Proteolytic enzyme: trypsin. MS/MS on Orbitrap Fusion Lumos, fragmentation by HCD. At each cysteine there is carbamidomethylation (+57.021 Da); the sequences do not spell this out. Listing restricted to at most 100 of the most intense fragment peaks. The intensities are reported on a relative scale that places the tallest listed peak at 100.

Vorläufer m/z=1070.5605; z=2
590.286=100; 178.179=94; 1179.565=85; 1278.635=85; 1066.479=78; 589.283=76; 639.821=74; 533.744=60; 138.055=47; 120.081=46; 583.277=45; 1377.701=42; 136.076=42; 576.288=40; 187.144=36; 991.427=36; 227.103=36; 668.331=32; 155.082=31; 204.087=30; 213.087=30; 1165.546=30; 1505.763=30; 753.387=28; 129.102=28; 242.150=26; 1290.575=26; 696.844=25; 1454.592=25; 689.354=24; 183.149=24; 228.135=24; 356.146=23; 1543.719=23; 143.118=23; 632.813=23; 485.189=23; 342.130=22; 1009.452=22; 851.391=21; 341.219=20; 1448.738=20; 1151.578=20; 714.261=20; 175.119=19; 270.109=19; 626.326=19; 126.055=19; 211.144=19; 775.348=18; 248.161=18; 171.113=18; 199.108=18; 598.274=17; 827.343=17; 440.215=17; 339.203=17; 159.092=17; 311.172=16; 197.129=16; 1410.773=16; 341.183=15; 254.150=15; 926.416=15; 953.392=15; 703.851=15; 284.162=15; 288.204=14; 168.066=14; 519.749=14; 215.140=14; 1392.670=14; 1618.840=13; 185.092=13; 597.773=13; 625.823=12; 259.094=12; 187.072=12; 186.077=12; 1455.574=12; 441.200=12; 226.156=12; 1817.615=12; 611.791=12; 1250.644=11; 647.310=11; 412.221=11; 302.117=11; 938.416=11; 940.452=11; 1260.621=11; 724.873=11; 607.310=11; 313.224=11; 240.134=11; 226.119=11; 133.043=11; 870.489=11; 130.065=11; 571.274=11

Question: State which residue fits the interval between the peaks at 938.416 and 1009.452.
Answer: Observed 71.036, residue mass 71.037, matched to alanine (A).

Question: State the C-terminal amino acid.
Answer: A, alanine.

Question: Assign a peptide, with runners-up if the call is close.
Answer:
#1 LPETGTHDSAGLVVAGLMSTLA, 0.99

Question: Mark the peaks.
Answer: 590.29 b12^2+, 1179.57 b12, 1278.64 b13, 1066.48 b11, 639.82 b13^2+, 533.74 b11^2+, 1377.70 b14, 1505.76 b16, 753.39 b16^2+, 242.15 internal AGL, 689.35 b14^2+, 183.15 a2, 228.14 internal VAG, 1009.45 b10, 851.39 b8, 341.22 internal AGLV, 1448.74 b15, 211.14 b2, 1618.84 b17, 1250.64 a13, 938.42 b9, 1260.62 b13-H2O, 724.87 b15^2+

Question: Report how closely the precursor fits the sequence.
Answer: The calculated m/z equals 1070.5514; accordingly, the error equals +8.5 ppm.

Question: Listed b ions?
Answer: b2, b8, b9, b10, b11, b12, b13, b14, b15, b16 and b17.